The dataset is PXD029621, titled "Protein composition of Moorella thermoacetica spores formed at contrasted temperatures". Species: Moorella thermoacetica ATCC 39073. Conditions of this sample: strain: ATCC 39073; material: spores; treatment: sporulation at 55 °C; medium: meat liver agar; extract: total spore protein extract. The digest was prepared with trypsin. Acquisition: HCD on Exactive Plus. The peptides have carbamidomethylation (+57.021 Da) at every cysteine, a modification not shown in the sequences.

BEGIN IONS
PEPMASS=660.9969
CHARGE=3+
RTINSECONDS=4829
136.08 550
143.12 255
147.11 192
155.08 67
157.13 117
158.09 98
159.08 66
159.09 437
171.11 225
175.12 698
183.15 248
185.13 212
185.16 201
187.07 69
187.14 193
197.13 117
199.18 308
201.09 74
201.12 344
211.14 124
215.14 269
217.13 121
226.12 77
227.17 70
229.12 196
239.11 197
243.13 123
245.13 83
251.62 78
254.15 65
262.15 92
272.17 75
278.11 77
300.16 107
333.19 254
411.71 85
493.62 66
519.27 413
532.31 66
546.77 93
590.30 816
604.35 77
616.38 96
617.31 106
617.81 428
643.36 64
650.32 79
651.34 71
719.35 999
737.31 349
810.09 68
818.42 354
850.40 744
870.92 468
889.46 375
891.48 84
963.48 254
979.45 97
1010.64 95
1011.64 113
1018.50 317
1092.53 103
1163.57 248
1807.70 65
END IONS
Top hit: GDIDHQALIEAVEAWASR
Chance of being right: 98%
Other possibilities: none found
Monoisotopic mass: 1979.9701 Da
Intensity explained: 67%
Bond coverage: 11 of 17
What each peak is: y1 (175.12), y2 (262.15), y3 (333.19), y4 (519.27), y5 (590.30), y6 (719.35), y7 (818.42), y8 (889.46), y9 (1018.50), b7 (737.31), b8 (850.40), b9 (963.48), b10 (1092.53), b10^2+ (546.77), b11 (1163.57), y1-NH3 (158.09), y2-NH3 (245.13), y4-NH3^2+ (251.62), internal-AV-CO (143.12), internal-AL-CO (157.13), internal-AS (159.08), internal-AV (171.11), internal-AL (185.13), internal-LI-CO (199.18), internal-EA (201.09), internal-DI-CO (201.12), internal-IE-CO (215.14), internal-LI (227.17), internal-DI (229.12), internal-IE (243.13), internal-EAV (300.16), Imm-W (159.09)